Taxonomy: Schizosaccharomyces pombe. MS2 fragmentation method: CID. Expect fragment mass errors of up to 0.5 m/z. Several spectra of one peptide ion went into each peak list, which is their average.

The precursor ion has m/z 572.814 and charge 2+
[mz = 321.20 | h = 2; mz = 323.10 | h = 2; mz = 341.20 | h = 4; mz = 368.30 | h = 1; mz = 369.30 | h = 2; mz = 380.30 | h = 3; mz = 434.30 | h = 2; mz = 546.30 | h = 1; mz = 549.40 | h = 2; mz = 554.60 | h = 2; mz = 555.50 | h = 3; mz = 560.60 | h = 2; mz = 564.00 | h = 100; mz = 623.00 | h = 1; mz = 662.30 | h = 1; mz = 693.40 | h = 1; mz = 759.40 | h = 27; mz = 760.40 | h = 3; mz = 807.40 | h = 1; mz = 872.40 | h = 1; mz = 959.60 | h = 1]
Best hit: QGSLPLDLSSK (secure)
Modifications: none
Formula: C49H85N13O18
Calculated mass: 1143.6136 Da
Share of listed intensity explained: 88%
Protein: Pentafunctional AROM polypeptide (aro1, Q9P7R0)
Position in protein: 543-553
Stretches of unproven order: Q1-L4, P5-L6, S9-K11
Ions assigned: 321.20 = y3, 369.30 = b4-NH3, 380.30 = y7^2+, 434.30 = y4, 549.40 = y5, 564.00 = prec-H2O^2+, 693.40 = b7-H2O, 759.40 = y7, 760.40 = y7 iso1, 807.40 = b8-NH3